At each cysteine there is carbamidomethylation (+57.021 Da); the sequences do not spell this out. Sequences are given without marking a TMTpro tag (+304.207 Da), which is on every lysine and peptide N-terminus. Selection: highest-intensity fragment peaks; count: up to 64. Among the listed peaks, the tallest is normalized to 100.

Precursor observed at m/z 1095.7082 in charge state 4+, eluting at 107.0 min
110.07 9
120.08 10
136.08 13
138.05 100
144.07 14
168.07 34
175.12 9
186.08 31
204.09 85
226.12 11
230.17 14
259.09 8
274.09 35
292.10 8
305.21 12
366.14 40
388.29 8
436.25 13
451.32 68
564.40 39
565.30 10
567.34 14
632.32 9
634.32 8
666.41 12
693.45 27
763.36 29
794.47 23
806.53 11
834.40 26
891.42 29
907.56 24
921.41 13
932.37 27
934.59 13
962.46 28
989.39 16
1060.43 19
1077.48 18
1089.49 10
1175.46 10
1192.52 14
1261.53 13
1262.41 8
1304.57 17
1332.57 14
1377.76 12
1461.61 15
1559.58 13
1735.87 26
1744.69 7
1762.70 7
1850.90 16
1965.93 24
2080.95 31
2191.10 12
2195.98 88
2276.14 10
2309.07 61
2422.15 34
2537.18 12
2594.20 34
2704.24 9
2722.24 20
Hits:
1. MES[+79.9663]EAGADDS[+79.9663]AEEGDLLDDDDNEDRGDDQLELK | near certain
PTMs: phosphorylation on S3 and phosphorylation on S10
Chemical formula: C157[13C]14H271N41[15N]4O82P2S
Theoretical neutral mass: 4378.7966 Da
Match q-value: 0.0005
From protein: Heterogeneous nuclear ribonucleoprotein C (Hnrnpc, G3V9R8)
Residues: 244-276
Protein's organism: Rattus norvegicus
Residues the ladder does not order: S3-A5, D9-E13, N22-D24, R25-D28
Assignments: 451.32 y1, 564.40 y2, 693.45 y3, 806.53 y4, 934.59 y5, 1377.76 y9, 1735.87 y12, 1850.90 y13, 1965.93 y14, 2080.95 y15, 2195.98 y16, 2309.07 y17, 2422.15 y18, 2537.18 y19, 2594.20 y20, 436.25 b1, 565.30 b2, 932.37 b5, 989.39 b6, 1060.43 b7, 1175.46 b8, 1089.49 y16-H2O²⁺, 634.32 b3-H3PO4, 763.36 b4-H3PO4, 834.40 b5-H3PO4, 891.42 b6-H3PO4, 962.46 b7-H3PO4, 1077.48 b8-H3PO4, 1192.52 b9-H3PO4, 1559.58 b12-H3PO4, 259.09 internal-EE, 305.21 whole tag

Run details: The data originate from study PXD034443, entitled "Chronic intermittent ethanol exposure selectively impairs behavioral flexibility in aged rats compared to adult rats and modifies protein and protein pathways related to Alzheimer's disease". The sample comes from Rattus norvegicus. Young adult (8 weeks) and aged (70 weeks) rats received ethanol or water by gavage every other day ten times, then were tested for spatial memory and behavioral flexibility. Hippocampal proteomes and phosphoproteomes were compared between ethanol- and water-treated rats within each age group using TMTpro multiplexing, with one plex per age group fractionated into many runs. The sample: material: hippocampus; time: aged (70 weeks old at start); extract: phosphopeptide enrichment; tmt mix: ethanol gavage and water gavage rats; fraction: 11. For digestion, trypsin was used. Spectra were acquired on Q Exactive HF.